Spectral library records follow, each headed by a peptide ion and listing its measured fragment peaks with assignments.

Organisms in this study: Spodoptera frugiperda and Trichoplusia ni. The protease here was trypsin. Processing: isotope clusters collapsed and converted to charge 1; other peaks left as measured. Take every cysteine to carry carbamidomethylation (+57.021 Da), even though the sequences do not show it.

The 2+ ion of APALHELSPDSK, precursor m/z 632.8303
mz:234.145 i:100 label:y2, mz:129.102 i:65 label:y1-H2O, mz:912.441 i:58 label:y8, mz:169.097 i:55 label:b2, mz:240.134 i:49 label:b3,
mz:110.072 i:44 label:imm. H, mz:147.113 i:40 label:y1, mz:446.225 i:35 label:y4, mz:141.102 i:34 label:a2, mz:775.384 i:27 label:y7,
mz:130.086 i:26 label:y1-NH3, mz:961.429 i:25, mz:175.119 i:23, mz:533.257 i:23 label:y5, mz:136.076 i:23,
mz:1264.656 i:21 label:p, mz:267.109 i:21 label:int HE, mz:646.341 i:20 label:y6, mz:1193.617 i:19 label:y11, mz:1025.524 i:18 label:y9,
mz:216.134 i:18 label:y2-H2O, mz:187.108 i:17, mz:767.375 i:17, mz:619.321 i:17 label:b6, mz:325.223 i:16 label:a4,
mz:282.181 i:15 label:int PAL, mz:380.193 i:14 label:int LHE, mz:490.278 i:14 label:b5, mz:251.150 i:14 label:int LH, mz:1096.561 i:13 label:y10,
mz:819.436 i:13 label:b8, mz:679.304 i:12, mz:1044.467 i:12, mz:127.087 i:12, mz:222.124 i:12 label:b3-H2O,
mz:467.225 i:12 label:int HELS, mz:732.406 i:12 label:b7, mz:213.087 i:12 label:int PD, mz:300.119 i:11 label:int SPD, mz:353.219 i:10 label:b4,
mz:1031.514 i:10 label:b10, mz:449.215 i:9, mz:428.214 i:9 label:y4-H2O, mz:1095.561 i:9, mz:349.173 i:8 label:y3,
mz:299.207 i:8, mz:462.283 i:8 label:a5, mz:893.443 i:8, mz:801.430 i:8 label:b8-H2O, mz:757.371 i:8 label:y7-H2O,
mz:748.402 i:8, mz:155.081 i:7, mz:258.145 i:7, mz:451.226 i:7, mz:419.241 i:6 label:int PALH,
mz:661.372 i:6, mz:229.095 i:6, mz:289.162 i:6, mz:362.182 i:6 label:int LHE-H2O, mz:651.347 i:6,
mz:741.378 i:6, mz:615.322 i:6, mz:1246.637 i:6, mz:244.165 i:6
Probability: 99%

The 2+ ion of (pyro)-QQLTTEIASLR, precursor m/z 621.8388
mz:789.447 i:100 label:y7, mz:136.076 i:88, mz:559.356 i:78 label:y5, mz:240.098 i:72 label:b2, mz:890.494 i:70 label:y8,
mz:446.272 i:68 label:y4, mz:688.399 i:66 label:y6, mz:120.081 i:57, mz:175.119 i:57 label:y1, mz:375.235 i:39 label:y3,
mz:353.182 i:37 label:b3, mz:129.102 i:30, mz:519.257 i:27, mz:398.219 i:27, mz:197.128 i:25 label:int LT-H2O,
mz:110.072 i:25, mz:743.428 i:25, mz:215.139 i:25 label:int LT, mz:454.230 i:24 label:b4, mz:183.055 i:24,
mz:185.092 i:23 label:int TT-H2O, mz:147.113 i:22, mz:325.187 i:22 label:a3, mz:129.066 i:21, mz:185.129 i:20 label:int IA,
mz:130.087 i:20, mz:251.151 i:19, mz:187.144 i:17 label:int LT-CO, mz:174.067 i:16, mz:212.102 i:16 label:a2,
mz:201.123 i:15 label:int SL, mz:169.134 i:15, mz:157.134 i:15 label:int IA-CO, mz:173.129 i:14 label:int SL-CO, mz:537.265 i:14 label:b5-H2O,
mz:547.308 i:12, mz:436.219 i:12 label:b4-H2O, mz:310.213 i:11, mz:854.465 i:11, mz:288.202 i:11 label:y2,
mz:434.225 i:11, mz:1003.573 i:10 label:y9, mz:231.096 i:10 label:int TE, mz:427.741 i:9, mz:158.092 i:9 label:y1-NH3,
mz:262.139 i:8, mz:280.165 i:8, mz:233.165 i:8, mz:271.176 i:8 label:y2-NH3, mz:666.308 i:8 label:b6-H2O,
mz:308.161 i:7, mz:211.144 i:7, mz:670.388 i:7 label:y6-H2O, mz:285.134 i:7, mz:203.102 i:7 label:int TT,
mz:608.353 i:7, mz:130.065 i:7, mz:358.210 i:7 label:y3-NH3, mz:143.117 i:6, mz:195.076 i:6,
mz:314.135 i:6, mz:156.077 i:6, mz:159.076 i:6 label:int AS, mz:199.180 i:6
Probability: 99%

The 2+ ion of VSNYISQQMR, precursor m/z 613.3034
mz:649.308 i:100 label:y5, mz:762.392 i:71 label:y6, mz:925.455 i:31 label:y7, mz:251.150 i:28, mz:250.119 i:26 label:int NY-CO,
mz:175.119 i:24 label:y1, mz:136.076 i:22 label:imm. Y, mz:974.495 i:22, mz:1039.498 i:20 label:y8, mz:110.072 i:19,
mz:1126.531 i:19 label:y9, mz:202.082 i:17 label:int SN, mz:301.151 i:17 label:b3, mz:159.113 i:15 label:a2, mz:166.062 i:13,
mz:129.102 i:13, mz:365.145 i:13 label:int SNY, mz:562.277 i:12 label:y4, mz:235.075 i:12, mz:234.124 i:12,
mz:436.219 i:11 label:a4, mz:187.108 i:11 label:b2, mz:283.140 i:11 label:b3-H2O, mz:956.482 i:10, mz:223.156 i:9,
mz:434.218 i:9 label:y3, mz:147.113 i:8, mz:278.114 i:8 label:int NY, mz:1109.507 i:8 label:y9-NH3, mz:216.098 i:7 label:int SQ,
mz:877.441 i:7, mz:344.157 i:6 label:int SQQ, mz:306.159 i:6 label:y2, mz:417.194 i:6 label:y3-NH3, mz:141.102 i:6,
mz:433.209 i:6, mz:464.213 i:6 label:b4, mz:632.283 i:6 label:y5-NH3, mz:1137.503 i:6, mz:156.077 i:5,
mz:249.160 i:5 label:int YI-CO, mz:320.124 i:5, mz:532.280 i:5, mz:598.323 i:5, mz:154.050 i:5,
mz:120.081 i:5, mz:158.093 i:5 label:y1-NH3, mz:130.087 i:5, mz:391.198 i:4 label:int NYI, mz:112.051 i:4,
mz:169.097 i:4 label:b2-H2O, mz:745.370 i:4 label:y6-NH3, mz:233.092 i:4, mz:178.134 i:4, mz:826.471 i:4,
mz:419.192 i:4, mz:355.198 i:4, mz:859.433 i:4, mz:1022.470 i:4 label:y8-NH3, mz:136.062 i:3,
mz:890.470 i:3, mz:197.129 i:3, mz:277.155 i:3 label:int YI, mz:425.203 i:3
Probability: 99%

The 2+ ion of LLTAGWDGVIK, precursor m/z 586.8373
mz:199.180 i:100 label:a2, mz:227.175 i:25 label:b2, mz:946.447 i:24, mz:774.414 i:17 label:y7, mz:746.317 i:14,
mz:361.154 i:14, mz:423.224 i:13, mz:147.113 i:12 label:y1, mz:416.286 i:12 label:y4, mz:173.129 i:11,
mz:129.102 i:10 label:y1-H2O, mz:145.097 i:9 label:int TA-CO, mz:324.101 i:9, mz:260.197 i:9 label:y2, mz:845.448 i:9 label:y8,
mz:133.043 i:8, mz:296.107 i:7, mz:471.169 i:7, mz:136.076 i:7, mz:120.081 i:6,
mz:130.086 i:6 label:y1-NH3, mz:258.144 i:6, mz:201.123 i:6, mz:276.155 i:6, mz:270.145 i:5,
mz:531.310 i:5 label:y5, mz:110.072 i:5, mz:433.208 i:4, mz:173.092 i:4 label:int TA, mz:159.092 i:4 label:imm. W,
mz:310.212 i:4 label:b3-H2O, mz:296.196 i:4, mz:143.118 i:4, mz:859.402 i:3, mz:524.216 i:3,
mz:359.135 i:3 label:int GWD, mz:215.139 i:3 label:int LT, mz:717.392 i:3 label:y6, mz:175.119 i:3, mz:487.234 i:3,
mz:956.486 i:3, mz:852.465 i:3, mz:515.225 i:3, mz:272.124 i:3 label:int DGV, mz:277.118 i:3,
mz:687.310 i:2, mz:600.206 i:2, mz:328.223 i:2 label:b3, mz:558.268 i:2, mz:240.134 i:2,
mz:413.182 i:2, mz:659.313 i:2, mz:669.306 i:2, mz:185.092 i:2, mz:353.255 i:2,
mz:311.138 i:2, mz:948.441 i:2, mz:197.129 i:2 label:int LT-H2O, mz:496.220 i:2, mz:570.226 i:2,
mz:187.144 i:2 label:int LT-CO, mz:1059.535 i:2, mz:244.111 i:2, mz:405.213 i:2
Probability: 99%